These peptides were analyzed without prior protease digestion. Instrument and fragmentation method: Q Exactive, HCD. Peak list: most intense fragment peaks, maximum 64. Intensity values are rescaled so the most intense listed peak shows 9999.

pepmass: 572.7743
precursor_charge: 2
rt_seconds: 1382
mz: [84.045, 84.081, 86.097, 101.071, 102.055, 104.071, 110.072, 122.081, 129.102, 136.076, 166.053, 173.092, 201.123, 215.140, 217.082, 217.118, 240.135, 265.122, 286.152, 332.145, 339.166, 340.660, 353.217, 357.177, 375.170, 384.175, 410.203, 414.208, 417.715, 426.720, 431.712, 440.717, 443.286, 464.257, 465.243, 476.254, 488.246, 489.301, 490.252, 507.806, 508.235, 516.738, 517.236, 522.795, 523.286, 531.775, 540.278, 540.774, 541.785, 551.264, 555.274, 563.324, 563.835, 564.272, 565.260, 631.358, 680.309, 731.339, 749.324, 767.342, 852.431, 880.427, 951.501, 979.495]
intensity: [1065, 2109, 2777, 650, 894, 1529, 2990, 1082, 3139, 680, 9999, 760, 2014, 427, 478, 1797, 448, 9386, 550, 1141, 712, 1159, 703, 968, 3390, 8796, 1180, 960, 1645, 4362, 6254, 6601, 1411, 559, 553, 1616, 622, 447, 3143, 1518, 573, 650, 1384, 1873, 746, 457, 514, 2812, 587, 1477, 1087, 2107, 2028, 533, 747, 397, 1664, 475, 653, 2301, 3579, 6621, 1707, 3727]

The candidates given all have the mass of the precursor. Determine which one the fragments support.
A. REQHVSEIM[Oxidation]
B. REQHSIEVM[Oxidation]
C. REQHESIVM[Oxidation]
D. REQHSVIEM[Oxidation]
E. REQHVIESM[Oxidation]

C
Matched b and y fragment ions: 7 for A, 10 for B, 14 for C, 7 for D and 7 for E.

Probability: 99%
Peak identities: y1 = 166.053 | y2 = 265.122 | b6++ = 384.175 | b7 = 880.427 | b7++ = 440.717 | b7-H2O++ = 431.712 | b8 = 979.495 | a7 = 852.431 | b6-H2O++ = 375.170 | b8++ = 490.252 | immonium H = 110.072 | precursor-CH4SO++ = 540.774 | immonium L/I = 86.097 | b6 = 767.342 | y2-CH4SO = 201.123 | a8 = 951.501 | b5 = 680.309 | b4 = 551.264 | b5++ = 340.660 | b5-NH3++ = 332.145 | immonium E-H2O = 84.045 | b3 = 414.208 | immonium E = 102.055 | immonium Q = 101.071 | b2 = 286.152 | internal ES = 217.082 | y6 = 731.339